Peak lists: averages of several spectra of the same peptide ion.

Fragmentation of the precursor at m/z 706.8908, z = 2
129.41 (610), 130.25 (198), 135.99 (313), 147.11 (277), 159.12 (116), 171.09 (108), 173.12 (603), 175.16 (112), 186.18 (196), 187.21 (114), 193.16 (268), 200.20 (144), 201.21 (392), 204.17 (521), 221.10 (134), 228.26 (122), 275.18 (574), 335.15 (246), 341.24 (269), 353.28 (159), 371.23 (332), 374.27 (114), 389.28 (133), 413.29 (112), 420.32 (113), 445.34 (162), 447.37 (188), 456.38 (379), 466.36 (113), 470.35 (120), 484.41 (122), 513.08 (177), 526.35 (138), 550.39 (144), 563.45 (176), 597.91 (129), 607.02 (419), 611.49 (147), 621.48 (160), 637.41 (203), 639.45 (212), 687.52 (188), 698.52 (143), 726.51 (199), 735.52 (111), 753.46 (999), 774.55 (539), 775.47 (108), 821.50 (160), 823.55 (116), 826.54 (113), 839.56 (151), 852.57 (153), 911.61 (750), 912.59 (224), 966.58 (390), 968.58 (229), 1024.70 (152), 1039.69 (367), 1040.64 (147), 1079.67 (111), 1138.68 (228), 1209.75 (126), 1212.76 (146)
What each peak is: 147.11 y(1), 204.17 y(2), 275.18 y(3), 374.27 y(4), 445.34 y(5), 687.52 y(7), 774.55 y(8), 911.61 y(9), 456.38 y(9)++, 1024.70 y(10), 513.08 y(10)++, 563.45 y(11)++, 1212.76 y(12), 607.02 y(12)++, 201.21 b(2), 389.28 b(4), 639.45 b(6), 726.51 b(7), 839.56 b(8), 420.32 b(8)++, 968.58 b(9), 1039.69 b(10), 1138.68 b(11), 1209.75 b(12), 186.18 y(2)-H2O, 371.23 b(4)-H2O, 484.41 b(5)-H2O, 621.48 b(6)-H2O, 821.50 b(8)-H2O, 173.12 a(2), 611.49 a(6), 775.47 y(8) isotope, 912.59 y(9) isotope, 1040.64 b(10) isotope
Candidate sequences:
* SLSTLHSLEAVAGK (confidence 0.99)
PTMs: none
Order not fixed by the main ion series: S1-L2

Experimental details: This sample is of Zea mays origin. Fragmented by HCD. The fragment scans are low resolution (about ±0.5 m/z).